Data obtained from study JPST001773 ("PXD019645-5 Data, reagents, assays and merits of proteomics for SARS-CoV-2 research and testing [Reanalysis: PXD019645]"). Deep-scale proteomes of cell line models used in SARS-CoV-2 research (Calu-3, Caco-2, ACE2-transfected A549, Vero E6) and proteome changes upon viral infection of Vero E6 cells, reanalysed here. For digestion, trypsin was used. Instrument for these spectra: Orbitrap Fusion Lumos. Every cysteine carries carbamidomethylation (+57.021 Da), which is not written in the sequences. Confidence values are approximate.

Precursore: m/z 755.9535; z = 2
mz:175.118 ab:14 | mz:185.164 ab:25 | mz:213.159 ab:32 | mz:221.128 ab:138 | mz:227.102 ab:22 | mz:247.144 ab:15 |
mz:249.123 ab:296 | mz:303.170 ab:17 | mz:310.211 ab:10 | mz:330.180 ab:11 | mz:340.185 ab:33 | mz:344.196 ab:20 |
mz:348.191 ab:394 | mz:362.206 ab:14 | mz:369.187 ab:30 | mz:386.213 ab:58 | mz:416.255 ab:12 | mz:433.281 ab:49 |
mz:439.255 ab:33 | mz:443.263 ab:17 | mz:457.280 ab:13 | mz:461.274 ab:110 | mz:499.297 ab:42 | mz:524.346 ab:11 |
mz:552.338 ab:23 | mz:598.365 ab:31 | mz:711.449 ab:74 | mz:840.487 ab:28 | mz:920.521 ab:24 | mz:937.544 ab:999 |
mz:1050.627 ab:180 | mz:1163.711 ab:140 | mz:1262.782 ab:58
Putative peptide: TFVIIPELVLPNR - 99%
Modifications: none; Chemical formula: C72H119N17O18; Theoretical neutral mass: 1509.8919 Da; Precursor mass error: +0.4 ppm; Bond coverage: 10 of 12; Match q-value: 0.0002
Fragment matches: y1 (175.118), y3 (386.213), y4 (499.297), y5 (598.365), y6 (711.449), y7 (840.487), y8 (937.544), y9 (1050.627), y10 (1163.711), y11 (1262.782), b2 (249.123), b3 (348.191), b4 (461.274), y3-17 (369.187), y8-17 (920.521), b3-18 (330.180), b4-18 (443.263), a2 (221.128), a4 (433.281), internal VI-28 (185.164), internal VI (213.159), internal PE (227.102), internal FV (247.144), internal VLP (310.211), internal IPE (340.185), internal PELV (439.255), internal PELVL (552.338)